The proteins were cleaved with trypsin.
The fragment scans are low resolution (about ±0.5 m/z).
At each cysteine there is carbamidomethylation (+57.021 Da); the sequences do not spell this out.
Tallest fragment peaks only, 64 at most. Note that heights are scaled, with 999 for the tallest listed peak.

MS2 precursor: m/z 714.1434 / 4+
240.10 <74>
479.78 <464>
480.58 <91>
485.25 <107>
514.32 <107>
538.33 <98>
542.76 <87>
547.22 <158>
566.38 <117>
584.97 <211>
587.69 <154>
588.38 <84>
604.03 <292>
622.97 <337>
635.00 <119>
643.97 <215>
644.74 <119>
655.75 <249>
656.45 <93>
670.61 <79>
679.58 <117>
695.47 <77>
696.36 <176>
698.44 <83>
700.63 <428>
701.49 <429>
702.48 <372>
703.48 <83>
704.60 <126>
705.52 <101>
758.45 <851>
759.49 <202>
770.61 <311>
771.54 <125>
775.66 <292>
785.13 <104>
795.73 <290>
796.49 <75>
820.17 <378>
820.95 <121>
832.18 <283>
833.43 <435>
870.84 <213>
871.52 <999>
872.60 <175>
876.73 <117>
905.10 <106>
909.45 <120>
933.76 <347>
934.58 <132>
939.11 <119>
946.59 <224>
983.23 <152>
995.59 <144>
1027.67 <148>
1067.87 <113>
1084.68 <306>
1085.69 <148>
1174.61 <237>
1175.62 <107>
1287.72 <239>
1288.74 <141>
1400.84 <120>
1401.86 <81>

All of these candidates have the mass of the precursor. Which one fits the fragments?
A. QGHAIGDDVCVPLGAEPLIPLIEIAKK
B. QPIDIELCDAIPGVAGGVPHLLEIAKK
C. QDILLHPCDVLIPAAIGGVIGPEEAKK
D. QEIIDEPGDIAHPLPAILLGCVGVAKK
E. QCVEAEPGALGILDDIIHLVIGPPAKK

Choice C (QDILLHPCDVLIPAAIGGVIGPEEAKK).

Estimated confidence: 99%
Fragment ions: y15³⁺ = 479.78, y10²⁺ = 514.32, b5-NH3 = 566.38, y18³⁺ = 588.38, y13²⁺ = 635.00, y14²⁺ = 670.61, y6 = 701.49, y7 = 758.45, y7 iso1 = 759.49, y16²⁺ = 775.66, y23³⁺ = 795.73, b15-H2O²⁺ = 820.17, y17²⁺ = 832.18, y24³⁺ = 833.43, y8 = 871.52, y8 iso1 = 872.60, b16-H2O²⁺ = 876.73, b17-H2O²⁺ = 905.10, y26³⁺ = 909.45, b18-H2O²⁺ = 933.76, y19²⁺ = 939.11, b19-H2O²⁺ = 983.23, y10 = 1027.67, y21²⁺ = 1067.87, y11 = 1084.68, y11 iso1 = 1085.69, b10-NH3 = 1174.61, b10-NH3 iso1 = 1175.62, b11-NH3 = 1287.72, b11-NH3 iso1 = 1288.74, b12-NH3 = 1400.84, b12-NH3 iso1 = 1401.86